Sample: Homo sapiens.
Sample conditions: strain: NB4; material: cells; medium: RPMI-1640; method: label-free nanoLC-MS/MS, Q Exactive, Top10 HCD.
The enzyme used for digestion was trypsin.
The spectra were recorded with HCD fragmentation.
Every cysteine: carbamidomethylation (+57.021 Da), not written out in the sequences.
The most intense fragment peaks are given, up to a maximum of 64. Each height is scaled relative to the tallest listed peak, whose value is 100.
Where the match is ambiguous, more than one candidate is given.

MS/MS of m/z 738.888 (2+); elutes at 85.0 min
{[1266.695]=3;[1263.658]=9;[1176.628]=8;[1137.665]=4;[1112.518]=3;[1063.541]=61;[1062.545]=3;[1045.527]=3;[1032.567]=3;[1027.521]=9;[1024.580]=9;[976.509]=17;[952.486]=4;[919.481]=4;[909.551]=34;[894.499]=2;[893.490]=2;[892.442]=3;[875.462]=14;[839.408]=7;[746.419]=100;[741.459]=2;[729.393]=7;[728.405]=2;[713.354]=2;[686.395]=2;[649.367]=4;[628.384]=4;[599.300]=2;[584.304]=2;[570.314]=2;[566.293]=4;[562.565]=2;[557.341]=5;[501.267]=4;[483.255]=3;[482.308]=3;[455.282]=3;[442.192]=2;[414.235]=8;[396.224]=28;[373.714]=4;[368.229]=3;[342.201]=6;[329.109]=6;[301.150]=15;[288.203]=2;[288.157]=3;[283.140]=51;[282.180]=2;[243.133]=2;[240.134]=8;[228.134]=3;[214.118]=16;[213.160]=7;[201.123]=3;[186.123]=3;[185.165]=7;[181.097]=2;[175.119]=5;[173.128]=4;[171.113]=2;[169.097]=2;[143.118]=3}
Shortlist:
  [+43.0058]-AVSISTEPPTYLR: firm
Chemical formula: C65H105N17O22
Explained intensity: 68%
Bond coverage: 9 of 12
Species: Homo sapiens
Order taken from the database: A1-V2, P9-Y11
Ions assigned:
* 173.13 = int. SI-CO
* 175.12 = y1+
* 186.12 = a2+
* 201.12 = int. SI
* 214.12 = b2+
* 283.14 = b3-H2O+
* 288.16 = int. SIS
* 288.20 = y2+
* 301.15 = b3+
* 373.71 = y6++
* 396.22 = b4-H2O+
* 414.24 = b4+
* 483.26 = b5-H2O+
* 501.27 = b5+
* 584.30 = b6-H2O+
* 649.37 = y5+
* 728.41 = y6-H2O+
* 729.39 = y6-NH3+
* 746.42 = y6+
* 875.46 = y7+
* 976.51 = y8+
* 1045.53 = y9-H2O+
* 1063.54 = y9+
* 1176.63 = y10+
* 1263.66 = y11+